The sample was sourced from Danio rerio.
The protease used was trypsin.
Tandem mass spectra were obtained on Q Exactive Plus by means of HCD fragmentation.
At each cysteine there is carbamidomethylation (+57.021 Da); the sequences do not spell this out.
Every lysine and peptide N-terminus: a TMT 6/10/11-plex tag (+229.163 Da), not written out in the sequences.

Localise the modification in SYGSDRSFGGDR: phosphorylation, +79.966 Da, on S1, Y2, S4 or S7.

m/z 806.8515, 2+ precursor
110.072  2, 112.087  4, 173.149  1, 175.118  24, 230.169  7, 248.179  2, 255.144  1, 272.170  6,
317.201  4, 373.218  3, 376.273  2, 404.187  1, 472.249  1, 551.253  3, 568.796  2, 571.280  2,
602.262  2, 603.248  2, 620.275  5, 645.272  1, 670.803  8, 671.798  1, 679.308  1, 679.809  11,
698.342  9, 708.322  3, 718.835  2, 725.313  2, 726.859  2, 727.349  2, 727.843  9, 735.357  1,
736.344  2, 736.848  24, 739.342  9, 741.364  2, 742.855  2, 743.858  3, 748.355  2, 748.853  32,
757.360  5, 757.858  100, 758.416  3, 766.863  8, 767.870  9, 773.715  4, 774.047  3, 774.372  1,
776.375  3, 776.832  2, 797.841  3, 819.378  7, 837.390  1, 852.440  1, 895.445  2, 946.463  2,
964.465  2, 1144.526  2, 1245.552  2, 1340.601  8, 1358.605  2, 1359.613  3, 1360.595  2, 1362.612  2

The site turns out to be S7: SYGSDRS[+79.9663]FGGDR. Modification at S7 explains b5 at 739.342 and b6 at 895.445; modification at S4 does not. Fits S7, not Y2: b5 at 739.342 and b6 at 895.445. When tested against b1 at 317.201, b5 at 739.342 and b6 at 895.445, the placement at S7 holds and the placement at S1 does not.

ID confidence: 99%
Fragment assignments: 175.118 y1; 404.187 y4; 551.253 y5; 317.201 b1; 739.342 b5; 895.445 b6; 620.275 y6-H3PO4; 776.375 y7-H3PO4; 964.465 b7-H3PO4; 1340.601 b11-H3PO4; 670.803 b11-H3PO4²⁺; 757.858 parent-H3PO4²⁺; 797.841 parent-H2O²⁺; 112.087 imm R-NH3; 230.169 cleaved tag